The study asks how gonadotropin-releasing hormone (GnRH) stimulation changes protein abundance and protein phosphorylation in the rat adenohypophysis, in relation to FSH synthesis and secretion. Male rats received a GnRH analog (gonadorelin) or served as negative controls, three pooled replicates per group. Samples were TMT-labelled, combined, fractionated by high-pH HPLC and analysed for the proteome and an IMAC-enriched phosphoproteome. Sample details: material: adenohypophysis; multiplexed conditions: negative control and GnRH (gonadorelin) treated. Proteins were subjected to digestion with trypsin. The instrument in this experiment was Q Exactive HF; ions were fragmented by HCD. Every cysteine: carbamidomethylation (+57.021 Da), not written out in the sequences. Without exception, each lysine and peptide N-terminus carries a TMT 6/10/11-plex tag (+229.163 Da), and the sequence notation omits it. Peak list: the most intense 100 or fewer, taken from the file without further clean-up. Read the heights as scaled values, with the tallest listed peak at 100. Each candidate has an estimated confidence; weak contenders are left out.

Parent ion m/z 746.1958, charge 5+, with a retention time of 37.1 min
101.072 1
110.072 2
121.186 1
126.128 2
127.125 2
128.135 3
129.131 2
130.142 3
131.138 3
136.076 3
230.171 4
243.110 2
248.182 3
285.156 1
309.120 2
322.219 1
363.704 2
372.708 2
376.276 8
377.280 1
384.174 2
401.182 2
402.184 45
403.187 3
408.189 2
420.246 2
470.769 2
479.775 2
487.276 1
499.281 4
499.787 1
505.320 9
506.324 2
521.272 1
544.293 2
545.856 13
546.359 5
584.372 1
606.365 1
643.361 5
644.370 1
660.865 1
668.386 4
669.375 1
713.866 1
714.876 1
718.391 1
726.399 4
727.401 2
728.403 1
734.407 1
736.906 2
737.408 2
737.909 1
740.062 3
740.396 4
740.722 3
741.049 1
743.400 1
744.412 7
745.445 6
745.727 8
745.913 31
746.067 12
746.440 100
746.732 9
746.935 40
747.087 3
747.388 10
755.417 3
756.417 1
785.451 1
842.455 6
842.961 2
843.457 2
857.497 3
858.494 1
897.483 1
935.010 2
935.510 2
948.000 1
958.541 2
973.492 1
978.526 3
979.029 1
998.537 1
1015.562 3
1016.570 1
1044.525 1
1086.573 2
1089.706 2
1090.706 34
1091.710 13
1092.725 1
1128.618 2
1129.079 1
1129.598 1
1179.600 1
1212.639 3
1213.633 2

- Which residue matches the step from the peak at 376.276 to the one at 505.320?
  Observed difference: 129.044. Matching residue: glutamate (E). Residue mass: 129.043.

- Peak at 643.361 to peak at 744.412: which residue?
  Taking the difference yields 101.051, in agreement with threonine (T), residue mass 101.048.

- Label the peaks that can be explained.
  [(376.276, "y(1)"), (505.320, "y(2)"), (668.386, "y(3)"), (755.417, "y(4)"), (842.455, "y(5)"), (1212.639, "y(9)"), (785.451, "y(10)(2+)"), (935.010, "y(13)(2+)"), (978.526, "y(14)(2+)"), (487.276, "b(3)"), (544.293, "b(4)"), (643.361, "b(5)"), (744.412, "b(6)"), (857.497, "b(7)"), (958.541, "b(8)"), (1015.562, "b(9)"), (737.408, "y(4)-H2O"), (897.483, "y(12)-H2O(2+)"), (726.399, "b(6)-H2O"), (285.156, "internal-GIN"), (101.072, "imm(Q)"), (136.076, "imm(Y)"), (230.171, "tag ion"), (126.128, "reporter"), (127.125, "reporter"), (128.135, "reporter"), (129.131, "reporter"), (130.142, "reporter"), (131.138, "reporter"), (377.280, "y(1) isotope"), (506.324, "y(2) isotope"), (644.370, "b(5) isotope"), (727.401, "b(6)-H2O isotope"), (728.403, "b(6)-H2O 2nd isotope"), (756.417, "y(4) isotope"), (843.457, "y(5) isotope"), (858.494, "b(7) isotope"), (935.510, "y(13)(2+) isotope"), (979.029, "y(14)(2+) isotope"), (1016.570, "b(9) isotope"), (1213.633, "y(9) isotope")]

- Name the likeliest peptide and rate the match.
  AADGVTLTGINQTGDQSGQNKPSSVSSYEK
Estimated confidence: 99%
Other possibilities: nothing close